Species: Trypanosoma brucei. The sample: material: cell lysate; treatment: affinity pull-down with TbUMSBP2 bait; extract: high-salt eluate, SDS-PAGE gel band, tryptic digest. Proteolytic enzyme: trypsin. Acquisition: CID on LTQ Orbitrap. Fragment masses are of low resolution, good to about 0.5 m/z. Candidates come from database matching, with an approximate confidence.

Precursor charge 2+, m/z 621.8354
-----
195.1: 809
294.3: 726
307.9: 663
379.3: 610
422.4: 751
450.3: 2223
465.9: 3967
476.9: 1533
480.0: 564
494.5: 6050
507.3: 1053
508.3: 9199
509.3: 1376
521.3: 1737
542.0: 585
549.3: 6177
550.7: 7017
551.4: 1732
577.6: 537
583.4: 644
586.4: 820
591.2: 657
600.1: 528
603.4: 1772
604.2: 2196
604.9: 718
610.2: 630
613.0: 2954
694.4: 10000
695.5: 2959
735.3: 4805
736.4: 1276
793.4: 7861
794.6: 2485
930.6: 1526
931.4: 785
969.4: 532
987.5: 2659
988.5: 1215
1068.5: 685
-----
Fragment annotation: 508.3 y(4), 694.4 y(6) +AD, 793.4 y(7) +V, 930.6 y(8) +H, 465.9 y(8)^2+, 987.5 y(9) +G, 494.5 y(9)^2+, 550.7 y(10)^2+ +I, 586.4 y(11)^2+ +A, 450.3 b(5), 549.3 b(6) +V, 735.3 b(8) +AD, 1068.5 b(11) +SFV, 542.0 y(10)-H2O^2+, 521.3 a(6), 613.0 prec-H2O^2+, 509.3 y(4) isotope, 695.5 y(6) isotope, 736.4 b(8) isotope, 794.6 y(7) isotope, 931.4 y(8) isotope, 988.5 y(9) isotope
Interpretation: AAIGHVADSFVR
Conf.: high, 99%
Other possibilities: none
Modified residues: none | Theoretical neutral mass: 1241.6517 Da | Precursor mass error: +3.7 ppm | Backbone bonds with an ion: 8 of 11 | Observed mass: 1241.656 Da | Stretches of unproven order: A7-D8, S9-V11